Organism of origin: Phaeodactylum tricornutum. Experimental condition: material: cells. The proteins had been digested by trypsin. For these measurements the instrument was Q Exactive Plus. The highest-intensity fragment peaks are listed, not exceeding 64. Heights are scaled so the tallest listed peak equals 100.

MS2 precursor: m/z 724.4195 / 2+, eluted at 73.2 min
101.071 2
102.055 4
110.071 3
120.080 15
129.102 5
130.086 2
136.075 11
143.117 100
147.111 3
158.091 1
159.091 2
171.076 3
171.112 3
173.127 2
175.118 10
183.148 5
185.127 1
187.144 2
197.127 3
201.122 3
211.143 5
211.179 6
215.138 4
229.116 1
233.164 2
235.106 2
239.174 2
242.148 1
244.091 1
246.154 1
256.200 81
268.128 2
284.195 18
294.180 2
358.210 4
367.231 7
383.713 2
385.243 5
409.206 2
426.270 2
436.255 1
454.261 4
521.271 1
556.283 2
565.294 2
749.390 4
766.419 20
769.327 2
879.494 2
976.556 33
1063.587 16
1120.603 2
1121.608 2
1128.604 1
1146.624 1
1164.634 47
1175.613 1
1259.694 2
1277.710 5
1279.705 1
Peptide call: [Carbamidomethyl]-LLTSPIPLFYAR
Reliability: medium
What each peak is: 175.118 = y1, 246.154 = y2, 556.283 = y4, 766.419 = y6, 383.713 = y6 2+, 976.556 = y8, 1063.587 = y9, 1164.634 = y10, 1277.710 = y11, 171.112 = b1, 284.195 = b2, 385.243 = b3, 158.091 = y1-NH3, 749.390 = y6-NH3, 1146.624 = y10-H2O, 367.231 = b3-H2O, 454.261 = b4-H2O, 143.117 = a1, 256.200 = a2, 183.148 = int(PI-CO), 187.144 = int(LT-CO), 197.127 = int(LT-H2O), 211.143 = int(PI), 215.138 = int(LT), 235.106 = int(YA), 358.210 = int(PLF), 521.271 = int(PLFY), 120.080 = F immonium, 136.075 = Y immonium